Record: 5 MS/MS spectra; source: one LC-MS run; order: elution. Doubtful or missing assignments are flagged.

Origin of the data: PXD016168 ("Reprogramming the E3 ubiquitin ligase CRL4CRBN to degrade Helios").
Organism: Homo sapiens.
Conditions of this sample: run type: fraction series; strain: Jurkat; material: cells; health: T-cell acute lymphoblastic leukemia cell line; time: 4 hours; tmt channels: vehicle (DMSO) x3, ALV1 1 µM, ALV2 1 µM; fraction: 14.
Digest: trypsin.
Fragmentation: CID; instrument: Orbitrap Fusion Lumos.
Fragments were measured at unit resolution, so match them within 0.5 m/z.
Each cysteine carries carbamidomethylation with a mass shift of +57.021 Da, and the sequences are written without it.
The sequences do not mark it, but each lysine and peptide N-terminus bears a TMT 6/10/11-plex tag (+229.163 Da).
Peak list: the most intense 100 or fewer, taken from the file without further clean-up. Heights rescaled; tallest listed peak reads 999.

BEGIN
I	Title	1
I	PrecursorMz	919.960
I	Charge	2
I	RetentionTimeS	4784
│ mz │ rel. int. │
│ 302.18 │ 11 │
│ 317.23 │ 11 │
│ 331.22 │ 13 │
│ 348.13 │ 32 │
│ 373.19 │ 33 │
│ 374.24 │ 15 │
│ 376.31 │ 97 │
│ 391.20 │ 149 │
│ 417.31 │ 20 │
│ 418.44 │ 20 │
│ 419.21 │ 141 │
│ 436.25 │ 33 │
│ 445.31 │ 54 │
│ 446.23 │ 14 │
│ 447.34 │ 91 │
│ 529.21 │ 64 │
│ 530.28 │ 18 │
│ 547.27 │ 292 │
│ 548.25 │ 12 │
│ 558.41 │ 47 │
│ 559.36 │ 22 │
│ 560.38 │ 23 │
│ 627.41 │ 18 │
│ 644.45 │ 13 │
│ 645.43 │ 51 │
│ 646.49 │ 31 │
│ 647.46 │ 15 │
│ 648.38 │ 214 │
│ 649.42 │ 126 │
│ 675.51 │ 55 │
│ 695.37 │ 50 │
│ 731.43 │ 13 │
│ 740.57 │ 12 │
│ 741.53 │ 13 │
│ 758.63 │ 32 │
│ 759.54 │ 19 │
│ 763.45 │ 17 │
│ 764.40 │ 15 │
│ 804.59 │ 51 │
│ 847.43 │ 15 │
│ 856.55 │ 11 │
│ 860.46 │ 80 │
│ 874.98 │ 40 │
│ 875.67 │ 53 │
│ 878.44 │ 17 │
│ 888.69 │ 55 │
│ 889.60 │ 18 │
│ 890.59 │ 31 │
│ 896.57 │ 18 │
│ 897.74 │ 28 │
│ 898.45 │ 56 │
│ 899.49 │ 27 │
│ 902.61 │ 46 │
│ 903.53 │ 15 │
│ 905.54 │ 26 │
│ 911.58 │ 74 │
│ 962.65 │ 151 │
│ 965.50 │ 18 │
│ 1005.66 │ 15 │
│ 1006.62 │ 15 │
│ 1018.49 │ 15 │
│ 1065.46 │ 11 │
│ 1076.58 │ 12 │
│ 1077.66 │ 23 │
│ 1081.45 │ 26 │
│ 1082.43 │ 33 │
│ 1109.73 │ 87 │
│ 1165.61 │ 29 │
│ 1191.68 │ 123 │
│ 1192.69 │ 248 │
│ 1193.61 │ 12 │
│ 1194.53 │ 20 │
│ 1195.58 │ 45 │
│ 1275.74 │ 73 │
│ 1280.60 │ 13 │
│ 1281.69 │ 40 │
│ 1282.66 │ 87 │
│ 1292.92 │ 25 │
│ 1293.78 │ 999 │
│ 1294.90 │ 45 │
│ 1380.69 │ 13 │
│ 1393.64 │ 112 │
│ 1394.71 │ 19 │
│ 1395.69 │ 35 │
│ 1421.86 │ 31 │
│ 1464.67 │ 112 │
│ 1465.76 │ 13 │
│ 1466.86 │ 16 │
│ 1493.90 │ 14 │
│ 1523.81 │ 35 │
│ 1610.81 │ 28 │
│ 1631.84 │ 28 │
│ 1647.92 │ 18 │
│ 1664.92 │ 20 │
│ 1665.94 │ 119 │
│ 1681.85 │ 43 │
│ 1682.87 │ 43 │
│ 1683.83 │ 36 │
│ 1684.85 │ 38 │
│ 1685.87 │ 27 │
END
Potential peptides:
  SGALSLCSADTSLGDR: 0.99
Share of listed intensity explained: 21% | Bonds covered: 7 of 15 | Termini: one end was not made by the enzyme
Annotated peaks:
| m/z | ion |
|---|---|
| 417.31 | a3 |
| 445.31 | b3 |
| 446.23 | b3 13C |
| 547.27 | y5 |
| 548.25 | y5 13C |
| 558.41 | b4 |
| 559.36 | b4 13C |
| 645.43 | b5 |
| 648.38 | y6 |
| 758.63 | b6 |
| 759.54 | b6 13C |
| 890.59 | a7 |
| 1081.45 | y10 |
| 1191.68 | b10 |
| 1194.53 | y11 |
| 1281.69 | y12 |
| 1464.67 | a13 |
| 1664.92 | b15 |

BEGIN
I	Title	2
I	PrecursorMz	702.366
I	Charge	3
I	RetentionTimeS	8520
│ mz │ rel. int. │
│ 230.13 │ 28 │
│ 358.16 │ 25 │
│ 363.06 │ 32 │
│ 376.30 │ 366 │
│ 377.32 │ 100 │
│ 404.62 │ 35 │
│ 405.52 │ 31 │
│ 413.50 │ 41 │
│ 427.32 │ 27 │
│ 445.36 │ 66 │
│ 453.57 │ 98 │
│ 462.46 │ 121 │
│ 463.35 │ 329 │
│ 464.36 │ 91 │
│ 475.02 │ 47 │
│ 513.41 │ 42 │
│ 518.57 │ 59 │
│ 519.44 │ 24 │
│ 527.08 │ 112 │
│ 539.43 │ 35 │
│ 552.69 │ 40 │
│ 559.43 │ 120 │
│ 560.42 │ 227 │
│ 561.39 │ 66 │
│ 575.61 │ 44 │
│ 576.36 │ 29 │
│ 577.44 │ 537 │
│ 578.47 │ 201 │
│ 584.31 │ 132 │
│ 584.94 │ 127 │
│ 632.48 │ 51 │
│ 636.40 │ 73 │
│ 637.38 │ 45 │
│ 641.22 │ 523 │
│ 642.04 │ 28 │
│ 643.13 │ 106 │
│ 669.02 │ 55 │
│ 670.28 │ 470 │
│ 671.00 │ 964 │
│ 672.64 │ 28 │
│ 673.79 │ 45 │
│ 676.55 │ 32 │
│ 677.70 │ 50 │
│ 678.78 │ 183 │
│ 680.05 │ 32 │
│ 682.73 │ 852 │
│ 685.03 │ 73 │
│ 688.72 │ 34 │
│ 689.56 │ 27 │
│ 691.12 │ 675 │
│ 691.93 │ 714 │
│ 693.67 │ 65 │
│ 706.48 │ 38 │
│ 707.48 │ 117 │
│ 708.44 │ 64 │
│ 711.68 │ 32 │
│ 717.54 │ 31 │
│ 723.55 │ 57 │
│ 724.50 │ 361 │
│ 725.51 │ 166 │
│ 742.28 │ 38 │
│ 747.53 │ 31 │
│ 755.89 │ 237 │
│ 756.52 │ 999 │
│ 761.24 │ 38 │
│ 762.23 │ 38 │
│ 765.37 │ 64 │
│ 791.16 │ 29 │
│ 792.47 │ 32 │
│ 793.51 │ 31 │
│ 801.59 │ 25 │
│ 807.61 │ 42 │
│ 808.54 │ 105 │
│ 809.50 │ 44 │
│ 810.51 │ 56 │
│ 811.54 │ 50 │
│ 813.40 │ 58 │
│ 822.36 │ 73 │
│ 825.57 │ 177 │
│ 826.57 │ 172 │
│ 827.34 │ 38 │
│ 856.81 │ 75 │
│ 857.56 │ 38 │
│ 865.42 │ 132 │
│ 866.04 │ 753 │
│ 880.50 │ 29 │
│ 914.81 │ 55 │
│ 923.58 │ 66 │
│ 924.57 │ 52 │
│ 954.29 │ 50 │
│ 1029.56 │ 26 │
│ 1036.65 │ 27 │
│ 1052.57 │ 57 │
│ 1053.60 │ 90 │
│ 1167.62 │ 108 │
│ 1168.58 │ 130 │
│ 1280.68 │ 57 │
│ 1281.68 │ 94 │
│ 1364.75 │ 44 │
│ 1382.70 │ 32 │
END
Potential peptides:
  DYQSSLEDLTFNSK: 0.99
Share of listed intensity explained: 42% | Bonds covered: 11 of 13
Annotated peaks:
| m/z | ion |
|---|---|
| 376.30 | y1 |
| 377.32 | y1 13C |
| 445.36 | y2-H2O |
| 462.46 | b6^2 |
| 463.35 | y2 |
| 464.36 | y2 13C |
| 527.08 | b7^2 |
| 559.43 | y3-H2O |
| 560.42 | y3-NH3 |
| 561.39 | y3-NH3 13C |
| 577.44 | y3 |
| 578.47 | y3 13C |
| 584.31 | b8^2 |
| 636.40 | b3 |
| 641.22 | b9^2 |
| 691.12 | b10^2 |
| 707.48 | y4-NH3 |
| 708.44 | y4-NH3 13C |
| 723.55 | b4 |
| 724.50 | y4 |
| 725.51 | y4 13C |
| 755.89 | b11-H2O^2 |
| 792.47 | b5-H2O |
| 807.61 | y5-H2O |
| 808.54 | y5-NH3 |
| 809.50 | y5-NH3 13C |
| 810.51 | b5 |
| 825.57 | y5 |
| 865.42 | b13^2 |
| 923.58 | b6 |
| 1036.65 | y7-NH3 |
| 1052.57 | b7 |
| 1053.60 | y7 |
| 1167.62 | b8 |
| 1280.68 | b9 |

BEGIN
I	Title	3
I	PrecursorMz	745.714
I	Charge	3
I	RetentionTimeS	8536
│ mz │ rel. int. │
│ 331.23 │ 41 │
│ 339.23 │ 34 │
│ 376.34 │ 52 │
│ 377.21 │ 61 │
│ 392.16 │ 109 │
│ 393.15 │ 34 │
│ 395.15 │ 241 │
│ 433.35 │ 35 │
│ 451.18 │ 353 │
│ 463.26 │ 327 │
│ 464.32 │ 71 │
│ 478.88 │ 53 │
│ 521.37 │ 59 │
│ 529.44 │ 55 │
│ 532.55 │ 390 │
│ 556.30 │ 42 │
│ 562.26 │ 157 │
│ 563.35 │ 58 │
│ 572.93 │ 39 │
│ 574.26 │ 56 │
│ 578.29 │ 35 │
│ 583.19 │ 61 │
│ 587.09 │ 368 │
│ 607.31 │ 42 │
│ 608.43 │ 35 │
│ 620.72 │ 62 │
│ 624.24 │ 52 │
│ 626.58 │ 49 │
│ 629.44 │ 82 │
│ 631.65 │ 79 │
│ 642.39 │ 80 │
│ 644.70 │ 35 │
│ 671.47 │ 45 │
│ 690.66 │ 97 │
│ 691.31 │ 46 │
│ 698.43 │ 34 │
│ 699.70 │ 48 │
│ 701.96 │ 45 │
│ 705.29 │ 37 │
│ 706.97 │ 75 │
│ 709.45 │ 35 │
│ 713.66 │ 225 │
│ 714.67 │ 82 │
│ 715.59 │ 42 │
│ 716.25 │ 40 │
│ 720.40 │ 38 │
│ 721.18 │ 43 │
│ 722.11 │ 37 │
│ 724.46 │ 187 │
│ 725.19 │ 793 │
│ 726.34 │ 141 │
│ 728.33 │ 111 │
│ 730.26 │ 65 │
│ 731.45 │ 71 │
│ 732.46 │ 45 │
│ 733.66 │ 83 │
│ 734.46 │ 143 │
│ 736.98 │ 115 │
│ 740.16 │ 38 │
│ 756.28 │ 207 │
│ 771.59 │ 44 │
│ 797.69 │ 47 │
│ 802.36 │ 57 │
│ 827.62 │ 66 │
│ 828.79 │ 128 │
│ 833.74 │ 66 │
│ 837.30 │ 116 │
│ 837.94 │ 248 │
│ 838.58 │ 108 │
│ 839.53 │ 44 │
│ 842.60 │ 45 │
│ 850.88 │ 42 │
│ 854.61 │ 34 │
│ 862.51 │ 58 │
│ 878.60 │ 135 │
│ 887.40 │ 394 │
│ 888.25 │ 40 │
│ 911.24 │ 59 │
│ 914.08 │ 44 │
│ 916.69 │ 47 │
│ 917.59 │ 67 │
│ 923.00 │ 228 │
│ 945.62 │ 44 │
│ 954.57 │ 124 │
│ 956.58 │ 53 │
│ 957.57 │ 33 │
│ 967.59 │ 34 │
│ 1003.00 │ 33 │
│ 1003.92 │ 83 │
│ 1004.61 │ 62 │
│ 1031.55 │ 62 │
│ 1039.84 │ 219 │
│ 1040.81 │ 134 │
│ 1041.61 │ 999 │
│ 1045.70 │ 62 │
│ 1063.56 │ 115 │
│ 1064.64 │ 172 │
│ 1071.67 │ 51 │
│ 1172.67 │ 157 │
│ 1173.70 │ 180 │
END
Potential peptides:
  IADLANEDTPQLYVACGR: 0.99
Share of listed intensity explained: 37% | Bonds covered: 11 of 17 | Termini: one end was not made by the enzyme
Annotated peaks:
| m/z | ion |
|---|---|
| 392.16 | y3 |
| 393.15 | y3 13C |
| 463.26 | y4 |
| 464.32 | y4 13C |
| 529.44 | b3 |
| 532.55 | y9^2 |
| 562.26 | y5 |
| 563.35 | y5 13C |
| 587.09 | b9^2 |
| 642.39 | b4 |
| 690.66 | b11-H2O^2 |
| 725.19 | y6 |
| 726.34 | y6 13C |
| 756.28 | b12^2 |
| 827.62 | b6 |
| 837.30 | b13^2 |
| 838.58 | y7 |
| 839.53 | y7 13C |
| 887.40 | b14^2 |
| 956.58 | b7 |
| 957.57 | b7 13C |
| 1063.56 | y9 |
| 1071.67 | b8 |
| 1172.67 | b9 |

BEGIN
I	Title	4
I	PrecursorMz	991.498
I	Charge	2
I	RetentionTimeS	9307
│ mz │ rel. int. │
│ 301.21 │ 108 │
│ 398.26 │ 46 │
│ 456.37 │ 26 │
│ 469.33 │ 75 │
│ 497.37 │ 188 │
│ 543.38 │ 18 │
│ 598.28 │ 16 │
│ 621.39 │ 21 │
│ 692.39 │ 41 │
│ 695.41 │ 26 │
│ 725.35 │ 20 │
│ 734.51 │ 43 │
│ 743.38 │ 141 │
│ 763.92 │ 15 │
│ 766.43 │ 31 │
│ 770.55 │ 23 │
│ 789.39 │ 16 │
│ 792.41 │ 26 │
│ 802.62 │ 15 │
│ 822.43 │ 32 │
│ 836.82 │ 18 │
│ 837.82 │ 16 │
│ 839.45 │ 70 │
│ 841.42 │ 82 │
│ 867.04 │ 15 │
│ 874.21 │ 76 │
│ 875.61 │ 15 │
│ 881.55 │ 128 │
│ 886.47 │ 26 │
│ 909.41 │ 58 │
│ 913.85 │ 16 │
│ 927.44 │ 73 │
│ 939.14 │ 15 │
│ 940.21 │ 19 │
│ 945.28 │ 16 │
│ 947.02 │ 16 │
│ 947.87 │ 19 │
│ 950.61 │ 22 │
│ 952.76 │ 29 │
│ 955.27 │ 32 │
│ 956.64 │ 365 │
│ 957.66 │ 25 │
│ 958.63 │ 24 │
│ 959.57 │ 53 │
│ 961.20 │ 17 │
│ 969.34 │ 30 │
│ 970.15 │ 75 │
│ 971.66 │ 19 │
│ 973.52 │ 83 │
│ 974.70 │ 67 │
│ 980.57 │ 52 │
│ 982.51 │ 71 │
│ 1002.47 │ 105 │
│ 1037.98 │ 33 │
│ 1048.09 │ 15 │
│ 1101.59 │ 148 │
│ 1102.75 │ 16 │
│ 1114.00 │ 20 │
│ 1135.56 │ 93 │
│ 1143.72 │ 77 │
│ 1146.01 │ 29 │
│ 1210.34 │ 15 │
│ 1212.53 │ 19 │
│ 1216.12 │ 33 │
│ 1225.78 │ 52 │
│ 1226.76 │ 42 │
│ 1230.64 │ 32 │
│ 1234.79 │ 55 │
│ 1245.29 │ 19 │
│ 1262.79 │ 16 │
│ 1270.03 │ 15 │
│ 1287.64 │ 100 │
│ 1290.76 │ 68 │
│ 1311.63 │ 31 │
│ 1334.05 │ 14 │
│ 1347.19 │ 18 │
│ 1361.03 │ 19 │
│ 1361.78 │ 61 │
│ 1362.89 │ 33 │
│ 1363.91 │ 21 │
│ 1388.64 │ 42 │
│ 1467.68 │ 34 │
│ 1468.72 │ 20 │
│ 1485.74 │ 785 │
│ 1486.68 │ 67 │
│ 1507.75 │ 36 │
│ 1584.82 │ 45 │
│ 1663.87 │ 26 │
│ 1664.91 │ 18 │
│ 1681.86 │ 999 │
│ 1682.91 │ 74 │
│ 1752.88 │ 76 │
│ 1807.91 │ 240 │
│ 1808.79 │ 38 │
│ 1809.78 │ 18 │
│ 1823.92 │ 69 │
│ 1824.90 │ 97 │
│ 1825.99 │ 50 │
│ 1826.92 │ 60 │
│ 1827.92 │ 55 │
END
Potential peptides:
  APVPTGEVYFAD(-h2o)SFDR: 0.30
  APVPTGEVYFADSFD(-h2o)R: 0.30
  APVPTGEVYFADS(-h2o)FDR: 0.25
Positional isomers that this scan does not fully resolve.
Annotated peaks, taking the likeliest candidate:
| m/z | ion |
|---|---|
| 301.21 | b1 |
| 398.26 | b2 |
| 469.33 | a3 |
| 497.37 | b3 |
| 621.39 | y5 |
| 692.39 | y6 |
| 695.41 | b5 |
| 734.51 | b6-H2O |
| 743.38 | y13^2 |
| 822.43 | y7-NH3 |
| 839.45 | y7 |
| 841.42 | y15^2 |
| 881.55 | b7 |
| 980.57 | b8 |
| 982.51 | precursor-H2O^2 |
| 1002.47 | y8 |
| 1101.59 | y9 |
| 1102.75 | y9 13C |
| 1143.72 | b9 |
| 1230.64 | y10 |
| 1287.64 | y11 |
| 1290.76 | b10 |
| 1361.78 | b11 |
| 1362.89 | b11 13C |
| 1388.64 | y12 |
| 1467.68 | y13-H2O |
| 1485.74 | y13 |
| 1486.68 | y13 13C |
| 1584.82 | y14 |
| 1663.87 | y15-H2O |
| 1681.86 | y15 |
| 1682.91 | y15 13C |
| 1807.91 | b15 |
| 1808.79 | b15 13C |

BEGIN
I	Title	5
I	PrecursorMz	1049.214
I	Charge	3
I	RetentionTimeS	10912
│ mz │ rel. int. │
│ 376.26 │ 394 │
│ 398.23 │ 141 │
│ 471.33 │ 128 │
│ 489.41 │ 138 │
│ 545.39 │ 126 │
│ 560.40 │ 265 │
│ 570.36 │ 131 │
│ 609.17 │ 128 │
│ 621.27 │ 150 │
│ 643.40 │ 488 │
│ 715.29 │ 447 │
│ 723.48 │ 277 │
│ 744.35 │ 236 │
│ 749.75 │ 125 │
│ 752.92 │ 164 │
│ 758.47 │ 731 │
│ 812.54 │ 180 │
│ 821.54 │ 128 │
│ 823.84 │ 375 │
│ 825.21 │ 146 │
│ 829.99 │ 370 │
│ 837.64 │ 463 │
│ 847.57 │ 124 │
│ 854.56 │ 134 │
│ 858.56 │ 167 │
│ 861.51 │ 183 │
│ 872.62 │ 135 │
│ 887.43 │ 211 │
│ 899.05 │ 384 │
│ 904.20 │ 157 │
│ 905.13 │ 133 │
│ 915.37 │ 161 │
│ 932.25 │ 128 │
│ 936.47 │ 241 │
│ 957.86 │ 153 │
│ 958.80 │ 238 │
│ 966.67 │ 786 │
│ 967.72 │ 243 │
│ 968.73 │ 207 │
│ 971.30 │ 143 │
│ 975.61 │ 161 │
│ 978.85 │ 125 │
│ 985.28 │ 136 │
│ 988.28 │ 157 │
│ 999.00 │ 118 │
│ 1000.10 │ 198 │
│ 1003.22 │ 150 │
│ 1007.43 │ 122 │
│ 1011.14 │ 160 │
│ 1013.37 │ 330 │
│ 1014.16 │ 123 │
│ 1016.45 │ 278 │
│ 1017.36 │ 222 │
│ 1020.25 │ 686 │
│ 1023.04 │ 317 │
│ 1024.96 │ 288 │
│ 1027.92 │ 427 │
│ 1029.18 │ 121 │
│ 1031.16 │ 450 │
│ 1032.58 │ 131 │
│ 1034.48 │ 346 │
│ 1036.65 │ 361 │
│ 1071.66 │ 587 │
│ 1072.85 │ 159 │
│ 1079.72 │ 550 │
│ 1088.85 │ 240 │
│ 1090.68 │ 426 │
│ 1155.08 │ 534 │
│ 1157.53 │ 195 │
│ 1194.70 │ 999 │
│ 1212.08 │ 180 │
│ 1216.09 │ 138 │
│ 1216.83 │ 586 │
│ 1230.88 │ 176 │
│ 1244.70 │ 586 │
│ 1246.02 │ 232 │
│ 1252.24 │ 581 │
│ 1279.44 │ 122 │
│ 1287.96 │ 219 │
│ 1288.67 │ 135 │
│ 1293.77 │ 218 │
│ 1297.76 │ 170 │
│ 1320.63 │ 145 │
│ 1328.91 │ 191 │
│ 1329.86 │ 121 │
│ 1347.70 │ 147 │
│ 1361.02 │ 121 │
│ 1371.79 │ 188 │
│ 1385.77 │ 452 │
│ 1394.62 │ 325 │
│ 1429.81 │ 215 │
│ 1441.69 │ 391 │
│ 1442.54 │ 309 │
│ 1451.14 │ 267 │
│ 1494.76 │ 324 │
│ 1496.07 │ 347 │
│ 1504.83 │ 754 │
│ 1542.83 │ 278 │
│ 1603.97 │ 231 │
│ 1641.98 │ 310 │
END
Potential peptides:
  QLGDN(deam)EAITQEIVGCAHLENYALK: 0.98
Share of listed intensity explained: 45% | Bonds covered: 16 of 23
Annotated peaks:
| m/z | ion |
|---|---|
| 376.26 | y1 |
| 471.33 | b2 or y2-H2O |
| 489.41 | y2 |
| 560.40 | y3 |
| 609.17 | y8^2 |
| 643.40 | b4 |
| 723.48 | y4 |
| 758.47 | b5 |
| 812.54 | b13-H2O^2 |
| 821.54 | b13^2 |
| 837.64 | y5 |
| 887.43 | b6 |
| 966.67 | y6 |
| 967.72 | y6 13C |
| 1034.48 | b17^2 |
| 1071.66 | b8 |
| 1072.85 | b8 13C |
| 1079.72 | y7 |
| 1090.68 | b18^2 |
| 1155.08 | b19^2 |
| 1194.70 | y19^2 |
| 1212.08 | b20^2 |
| 1216.83 | y8 |
| 1252.24 | y20^2 |
| 1293.77 | b21^2 |
| 1385.77 | b23^2 |
| 1394.62 | y23^2 |
| 1429.81 | b11 |
| 1504.83 | y11 |
| 1542.83 | b12 |
| 1603.97 | y12 |
| 1641.98 | b13 |